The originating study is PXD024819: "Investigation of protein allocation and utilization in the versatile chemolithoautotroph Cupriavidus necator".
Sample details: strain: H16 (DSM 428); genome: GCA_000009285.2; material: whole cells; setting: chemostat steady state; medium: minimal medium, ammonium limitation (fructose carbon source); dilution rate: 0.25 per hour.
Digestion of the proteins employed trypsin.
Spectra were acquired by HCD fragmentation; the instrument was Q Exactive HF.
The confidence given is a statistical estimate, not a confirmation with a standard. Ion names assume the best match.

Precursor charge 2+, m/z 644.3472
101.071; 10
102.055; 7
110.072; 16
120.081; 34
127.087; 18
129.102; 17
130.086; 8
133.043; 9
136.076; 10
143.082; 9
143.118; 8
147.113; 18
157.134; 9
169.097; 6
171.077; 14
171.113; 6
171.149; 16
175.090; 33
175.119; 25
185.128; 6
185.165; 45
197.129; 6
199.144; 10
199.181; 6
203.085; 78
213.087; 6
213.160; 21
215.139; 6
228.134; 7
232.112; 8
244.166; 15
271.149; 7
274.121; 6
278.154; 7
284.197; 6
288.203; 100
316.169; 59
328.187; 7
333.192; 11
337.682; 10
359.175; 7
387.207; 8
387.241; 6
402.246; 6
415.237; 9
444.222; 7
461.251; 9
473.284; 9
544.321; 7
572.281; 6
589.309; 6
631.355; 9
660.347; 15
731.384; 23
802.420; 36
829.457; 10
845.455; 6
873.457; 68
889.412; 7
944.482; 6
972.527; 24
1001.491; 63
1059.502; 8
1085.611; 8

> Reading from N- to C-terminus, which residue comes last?
Lysine [K].

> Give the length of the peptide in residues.
Residues: 12.

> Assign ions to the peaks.
147.113,y(1)
333.192,y(2)
461.251,y(3)
589.309,y(4)
660.347,y(5)
731.384,y(6)
802.420,y(7)
873.457,y(8)
972.527,y(9)
1085.611,y(10)
203.085,b(2)
316.169,b(3)
415.237,b(4)
129.102,y(1)-H2O
130.086,y(1)-NH3
444.222,y(3)-NH3
572.281,y(4)-NH3
175.090,a(2)
387.241,a(4)
284.197,internal LVA
101.071,Q immonium

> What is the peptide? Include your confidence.
AMLVAAAAQQWK
Estimated probability: 99%